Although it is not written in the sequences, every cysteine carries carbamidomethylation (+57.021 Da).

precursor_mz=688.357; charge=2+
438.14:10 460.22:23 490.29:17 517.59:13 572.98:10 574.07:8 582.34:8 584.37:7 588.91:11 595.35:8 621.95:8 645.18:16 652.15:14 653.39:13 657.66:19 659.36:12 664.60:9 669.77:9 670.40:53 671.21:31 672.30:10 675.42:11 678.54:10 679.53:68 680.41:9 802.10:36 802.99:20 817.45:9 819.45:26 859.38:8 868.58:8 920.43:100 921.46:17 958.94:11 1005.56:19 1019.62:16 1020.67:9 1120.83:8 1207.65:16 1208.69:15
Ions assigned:
- y4, 490.29
- y11-H2O++, 595.35
- precursor-H2O++, 679.53
- y7, 819.45
- b9-H2O, 868.58
- y8, 920.43
- y8 isotope, 921.46
- y9, 1019.62
- y9 isotope, 1020.67
- y11, 1207.65
- y11 isotope, 1208.69
Possible peptides:
  PASTVTDTISQQK	very high, 99%
PTMs: none | Calculated monoisotopic mass: 1374.6991 Da | Explained intensity: 41% | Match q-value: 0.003

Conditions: Organism(s): Ceratopteris richardii. Enzymatic digestion was performed using trypsin. The mass spectrometer used for acquisition was Orbitrap Fusion. The fragment scans are low resolution (about ±0.5 m/z).